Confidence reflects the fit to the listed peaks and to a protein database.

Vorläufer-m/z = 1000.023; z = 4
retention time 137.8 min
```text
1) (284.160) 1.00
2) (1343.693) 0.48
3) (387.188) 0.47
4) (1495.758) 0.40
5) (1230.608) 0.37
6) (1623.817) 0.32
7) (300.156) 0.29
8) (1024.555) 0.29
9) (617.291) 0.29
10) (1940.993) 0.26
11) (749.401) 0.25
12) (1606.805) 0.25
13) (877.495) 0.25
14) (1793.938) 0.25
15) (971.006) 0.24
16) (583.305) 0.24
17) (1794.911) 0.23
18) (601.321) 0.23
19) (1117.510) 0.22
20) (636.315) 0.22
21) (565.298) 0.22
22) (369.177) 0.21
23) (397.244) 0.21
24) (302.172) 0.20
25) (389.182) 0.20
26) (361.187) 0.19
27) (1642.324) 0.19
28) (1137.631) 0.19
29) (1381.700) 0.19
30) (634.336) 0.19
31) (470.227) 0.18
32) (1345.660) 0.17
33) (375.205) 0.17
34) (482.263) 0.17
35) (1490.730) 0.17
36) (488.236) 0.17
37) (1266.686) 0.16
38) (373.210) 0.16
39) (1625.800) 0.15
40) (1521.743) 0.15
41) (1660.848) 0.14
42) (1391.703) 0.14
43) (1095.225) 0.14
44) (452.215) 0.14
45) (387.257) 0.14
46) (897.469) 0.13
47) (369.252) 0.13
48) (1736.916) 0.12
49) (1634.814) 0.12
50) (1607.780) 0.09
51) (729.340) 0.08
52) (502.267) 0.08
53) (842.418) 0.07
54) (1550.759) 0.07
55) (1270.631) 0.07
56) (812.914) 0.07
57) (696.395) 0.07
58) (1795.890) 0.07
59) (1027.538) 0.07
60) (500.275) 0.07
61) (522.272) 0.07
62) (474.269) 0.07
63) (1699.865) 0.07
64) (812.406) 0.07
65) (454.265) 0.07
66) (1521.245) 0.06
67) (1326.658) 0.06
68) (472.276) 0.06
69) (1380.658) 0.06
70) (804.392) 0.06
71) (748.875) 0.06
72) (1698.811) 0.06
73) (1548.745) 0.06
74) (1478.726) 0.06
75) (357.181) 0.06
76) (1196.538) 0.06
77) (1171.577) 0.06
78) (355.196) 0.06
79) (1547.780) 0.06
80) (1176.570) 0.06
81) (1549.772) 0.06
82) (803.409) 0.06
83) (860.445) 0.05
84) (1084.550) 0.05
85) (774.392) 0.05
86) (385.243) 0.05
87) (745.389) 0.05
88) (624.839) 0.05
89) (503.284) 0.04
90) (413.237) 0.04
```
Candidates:
1. ITSIADIPAGYIDKENELIFGIQNDELFKLNFMPK, probability 99%
Mods: none
Formula: C184H286N42O55S
Monoisotopic mass: 3996.0594 Da
Explained intensity: 61%
Backbone bonds with an ion: 19 of 34
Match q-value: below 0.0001
Protein match: Formate acetyltransferase (pfl, Q59934)
Location: 79-113
Organism: Streptococcus mutans
Neutral mass: 3996.063 Da
Stretches of unproven order: I1-S3, I4-D6, P8-I12, D13-L18, M33-K35
Explained peaks: 284.160 is b3-18, 387.188 is int. SIAD, 1495.758 is y12, 1623.817 is y13, 300.156 is int. IAD, 1024.555 is y8, 617.291 is int. PAGYID, 1940.993 is y16, 749.401 is y6, 1606.805 is y13-17, 877.495 is y7, 1793.938 is y15, 971.006 is y16^2+, 583.305 is b6-18, 601.321 is b6, 636.315 is y5, 397.244 is b4-18, 302.172 is b3, 389.182 is int. PAGY, 1642.324 is y28^2+, 1137.631 is y9, 1381.700 is y11, 375.205 is y3, 1266.686 is y10, 373.210 is int. TSIA, 1521.743 is y25-17^2+ iso1, 1391.703 is y23^2+, 1095.225 is y28^3+, 897.469 is y15^2+, 1736.916 is y14, 502.267 is int. PAGYI, 842.418 is b16-18^2+, 812.914 is y13^2+ iso1, 696.395 is b7-18, 1027.538 is y17^2+, 522.272 is y4, 812.406 is y13^2+, 1521.245 is y25-17^2+, 1478.726 is y12-17, 1549.772 is y26-17^2+, 803.409 is y13-18^2+, 860.445 is y14-17^2+, 1084.550 is b11-18, 624.839 is y10-18^2+, 503.284 is int. ELIF, 413.237 is int. IADI

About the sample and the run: Taxon: Streptococcus mutans serotype C. Recorded for this sample: material: cytoplasmic membrane; medium: Terleckyj defined medium; genotype: sfp deletion. Digestion of the proteins employed trypsin. Instrument of acquisition: Q Exactive HF.